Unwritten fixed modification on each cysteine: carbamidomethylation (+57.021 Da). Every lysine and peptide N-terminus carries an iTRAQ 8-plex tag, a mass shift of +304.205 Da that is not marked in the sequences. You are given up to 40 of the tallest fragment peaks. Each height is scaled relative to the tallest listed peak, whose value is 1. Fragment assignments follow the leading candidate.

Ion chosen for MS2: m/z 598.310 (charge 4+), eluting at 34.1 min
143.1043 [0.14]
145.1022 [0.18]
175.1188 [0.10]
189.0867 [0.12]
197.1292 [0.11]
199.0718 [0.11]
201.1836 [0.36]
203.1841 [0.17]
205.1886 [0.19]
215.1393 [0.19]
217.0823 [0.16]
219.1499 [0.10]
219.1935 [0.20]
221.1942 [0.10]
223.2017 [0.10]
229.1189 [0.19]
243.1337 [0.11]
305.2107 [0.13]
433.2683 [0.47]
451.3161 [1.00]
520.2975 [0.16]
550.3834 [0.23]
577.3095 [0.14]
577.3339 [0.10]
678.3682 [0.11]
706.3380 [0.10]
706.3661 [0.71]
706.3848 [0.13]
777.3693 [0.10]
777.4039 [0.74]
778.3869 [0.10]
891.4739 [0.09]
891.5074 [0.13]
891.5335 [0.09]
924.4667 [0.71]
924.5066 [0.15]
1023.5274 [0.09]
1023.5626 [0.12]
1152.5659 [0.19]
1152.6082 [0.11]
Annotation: 451.32 -> y1 +K | 550.38 -> y2 +V | 433.27 -> b1 +Q | 520.30 -> b2 +S | 577.33 -> b3 +G | 706.37 -> b4 +E | 777.40 -> b5 +A | 924.47 -> b6 +F | 1023.53 -> b7 +V | 1152.57 -> b8 +E | 891.47 -> y5-H2O | 678.37 -> a4 | 189.09 -> internal ES-CO | 199.07 -> internal ES-H2O | 215.14 -> internal EL-CO | 217.08 -> internal ES | 229.12 -> internal VE | 243.13 -> internal EL | 305.21 -> cleaved tag
Likeliest peptide: QSGEAFVELESEDDVK - very strong
PTMs: only the fixed ones | Molecular formula: C89[13C]14H164N24[15N]2O38 | Matched intensity: 66% | Stretches of unproven order: L9-D14

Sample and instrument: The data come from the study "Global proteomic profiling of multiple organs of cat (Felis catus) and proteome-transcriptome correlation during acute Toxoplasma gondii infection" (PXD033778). The sample is from Felis catus. The sample: time: 7 days post-infection. The digesting enzyme was trypsin. Spectra were acquired on TripleTOF 5600.